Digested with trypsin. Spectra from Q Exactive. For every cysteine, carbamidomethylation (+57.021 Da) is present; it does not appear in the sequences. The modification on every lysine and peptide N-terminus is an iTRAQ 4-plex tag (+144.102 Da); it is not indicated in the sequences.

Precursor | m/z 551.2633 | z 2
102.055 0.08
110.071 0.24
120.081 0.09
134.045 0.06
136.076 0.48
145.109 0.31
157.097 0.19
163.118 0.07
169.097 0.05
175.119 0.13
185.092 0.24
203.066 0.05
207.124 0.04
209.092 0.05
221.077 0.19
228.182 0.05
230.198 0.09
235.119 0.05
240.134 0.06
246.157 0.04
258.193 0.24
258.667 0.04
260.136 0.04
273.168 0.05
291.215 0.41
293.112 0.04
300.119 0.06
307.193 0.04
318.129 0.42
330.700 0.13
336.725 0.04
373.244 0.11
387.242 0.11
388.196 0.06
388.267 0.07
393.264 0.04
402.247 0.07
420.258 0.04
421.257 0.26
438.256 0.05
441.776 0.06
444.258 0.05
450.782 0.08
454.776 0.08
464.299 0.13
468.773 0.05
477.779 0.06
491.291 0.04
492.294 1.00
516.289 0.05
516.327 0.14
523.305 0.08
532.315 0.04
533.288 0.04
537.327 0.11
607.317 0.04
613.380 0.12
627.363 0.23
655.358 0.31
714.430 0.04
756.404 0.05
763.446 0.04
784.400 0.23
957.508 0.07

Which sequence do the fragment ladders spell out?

For the precursor at m/z 551.2633 in charge state 2+, the neutral mass is 1100.512 Da.

y series (read from the C-terminus; start 19.018, water plus a proton):
y1 134.045: +115.027 = D
y2 221.077: +87.032 = S
y3 318.129: +97.052 = P
Remaining mass between the last y ion and MH+: 783.39 = a gap (residues unknown)

The b series is read from the N-terminus and starts from a proton (1.007):
b1 258.193: +257.186 = L/I with the terminal +144.10
b2 421.257: +163.064 = Y
b3 492.294: +71.037 = A
b4 655.358: +163.064 = Y
b5 784.400: +129.042 = E
What is left from the last b ion to MH+ less water: 299.11 = a gap (residues unknown)

The peptide assignment is LYAYEPSD, for which the calculated mass is 1100.515 Da. These steps cannot tell L from I.

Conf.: 99%
Assignments:
- E immonium, 102.055
- y1, 134.045
- Y immonium, 136.076
- intact tag, 145.109
- internal PS-CO, 157.097
- internal PS, 185.092
- y2-H2O, 203.066
- y2, 221.077
- a1, 230.198
- b1, 258.193
- internal YE, 293.112
- y3-H2O, 300.119
- y3, 318.129
- a2, 393.264
- b2, 421.257
- a3, 464.299
- b3, 492.294
- a4, 627.363
- b4, 655.358
- a5, 756.404
- b5, 784.400